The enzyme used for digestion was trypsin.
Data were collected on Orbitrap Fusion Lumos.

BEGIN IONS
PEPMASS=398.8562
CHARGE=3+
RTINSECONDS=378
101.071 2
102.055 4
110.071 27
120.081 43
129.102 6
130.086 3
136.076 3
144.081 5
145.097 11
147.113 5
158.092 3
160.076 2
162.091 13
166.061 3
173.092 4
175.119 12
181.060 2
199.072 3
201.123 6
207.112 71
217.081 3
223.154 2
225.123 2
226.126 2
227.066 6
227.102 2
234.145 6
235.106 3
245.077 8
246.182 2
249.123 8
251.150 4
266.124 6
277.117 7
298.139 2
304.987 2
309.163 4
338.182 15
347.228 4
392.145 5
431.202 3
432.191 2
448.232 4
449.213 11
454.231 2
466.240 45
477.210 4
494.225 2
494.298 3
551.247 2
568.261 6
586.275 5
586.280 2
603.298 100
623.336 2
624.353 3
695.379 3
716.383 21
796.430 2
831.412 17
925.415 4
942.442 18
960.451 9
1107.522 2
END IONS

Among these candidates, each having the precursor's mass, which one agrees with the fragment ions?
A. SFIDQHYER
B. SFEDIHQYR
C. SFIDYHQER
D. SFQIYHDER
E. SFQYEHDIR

Option B.

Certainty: 0.99
Matched peaks: 175.119 y1, 338.182 y2, 466.240 y3, 603.298 y4, 716.383 y5, 831.412 y6, 960.451 y7, 1107.522 y8, 235.106 b2, 158.092 y1-NH3, 448.232 y3-H2O, 449.213 y3-NH3, 586.275 y4-NH3, 942.442 y7-H2O, 207.112 a2, 217.081 int. ED-CO, 223.154 int. IH-CO, 227.066 int. ED-H2O, 245.077 int. ED, 249.123 int. FE-CO, 251.150 int. IH, 266.124 int. HQ, 277.117 int. FE, 392.145 int. FED, 101.071 immonium Q, 102.055 immonium E, 110.071 immonium H, 120.081 immonium F, 136.076 immonium Y